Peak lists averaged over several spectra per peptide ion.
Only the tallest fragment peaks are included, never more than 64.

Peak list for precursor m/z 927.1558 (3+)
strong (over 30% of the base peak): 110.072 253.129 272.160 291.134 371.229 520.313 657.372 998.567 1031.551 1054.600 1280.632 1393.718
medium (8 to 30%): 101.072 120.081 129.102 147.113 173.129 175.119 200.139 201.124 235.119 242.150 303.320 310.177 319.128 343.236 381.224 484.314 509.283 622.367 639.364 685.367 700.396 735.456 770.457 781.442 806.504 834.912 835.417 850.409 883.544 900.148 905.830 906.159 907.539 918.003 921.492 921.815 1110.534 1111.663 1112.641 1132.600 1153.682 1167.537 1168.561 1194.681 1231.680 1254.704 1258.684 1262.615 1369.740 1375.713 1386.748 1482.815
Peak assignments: 147.113 = y1 +K; 310.177 = y2 +Y; 520.313 = y4 +PI; 657.372 = y5 +H; 770.457 = y6 +L; 883.544 = y7 +L; 998.567 = y8 +D; 1258.684 = y10 +M[Oxidation]L; 1386.748 = y11 +Q; 319.128 = b2 +[Acetyl]-EF; 850.409 = b6; 1110.534 = b8 +PY; 1167.537 = b9 +G; 1280.632 = b10 +L; 1393.718 = b11 +I; 834.912 = b13^2 +QM[Oxidation]; 129.102 = y1-H2O; 1194.681 = y10-CH4SO; 685.367 = y11-NH3^2; 1482.815 = y12-NH3; 1262.615 = b10-H2O; 1375.713 = b11-H2O; 291.134 = a2; 905.830 = prec-CH4SO^3; 235.119 = int(HP); 242.150 = int(IQ); 101.072 = Imm-Q; 110.072 = Imm-H; 120.081 = Imm-F; 835.417 = b13^2 M+1; 906.159 = prec-CH4SO^3 M+1
Suggested sequence: [Acetyl]-EFFDLRPYGLIQM[Oxidation]LDLLHPIYK
ID confidence: secure
Modified residues: acetylation on the N-terminus and oxidation on M13
Calculated mass: 2778.4455 Da

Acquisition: Sample from Escherichia coli. Fragmentation = HCD.